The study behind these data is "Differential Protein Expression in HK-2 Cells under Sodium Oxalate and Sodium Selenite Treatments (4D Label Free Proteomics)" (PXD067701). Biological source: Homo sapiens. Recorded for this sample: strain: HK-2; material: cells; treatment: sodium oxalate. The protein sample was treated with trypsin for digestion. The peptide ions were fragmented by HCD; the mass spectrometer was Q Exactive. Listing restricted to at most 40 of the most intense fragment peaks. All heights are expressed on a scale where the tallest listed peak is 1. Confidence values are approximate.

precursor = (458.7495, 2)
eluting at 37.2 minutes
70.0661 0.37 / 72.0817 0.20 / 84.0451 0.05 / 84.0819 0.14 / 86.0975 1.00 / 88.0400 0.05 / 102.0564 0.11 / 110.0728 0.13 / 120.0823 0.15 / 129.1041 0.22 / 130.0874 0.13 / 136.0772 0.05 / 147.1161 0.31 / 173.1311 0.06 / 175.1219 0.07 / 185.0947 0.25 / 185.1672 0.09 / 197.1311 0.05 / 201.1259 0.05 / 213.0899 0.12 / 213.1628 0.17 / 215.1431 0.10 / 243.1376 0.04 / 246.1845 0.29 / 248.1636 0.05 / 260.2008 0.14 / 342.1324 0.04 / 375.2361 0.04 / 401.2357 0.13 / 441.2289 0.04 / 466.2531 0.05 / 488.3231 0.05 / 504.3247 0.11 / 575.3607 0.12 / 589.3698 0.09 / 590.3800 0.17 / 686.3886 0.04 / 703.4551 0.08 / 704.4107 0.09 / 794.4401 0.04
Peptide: DPEAPFLK [almost certain]
Monoisotopic mass: 915.4702 Da; Intensity explained: 65%; Bonds covered: 6 of 7; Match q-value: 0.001; Precursor neutral mass: 915.484 Da; Residues whose order the peaks leave open: P5-F6
Peak assignments: 147.1161: y1 | 260.2008: y2 | 504.3247: y4 | 575.3607: y5 | 704.4107: y6 | 401.2357: y7²⁺ | 213.0899: b2 | 342.1324: b3 | 129.1041: y1-H2O | 130.0874: y1-NH3 | 686.3886: y6-H2O | 88.0400: a1 | 185.0947: a2 | 70.0661: imm P | 84.0451: imm E-H2O | 84.0819: imm K-NH3 | 86.0975: imm L/I | 102.0564: imm E | 120.0823: imm F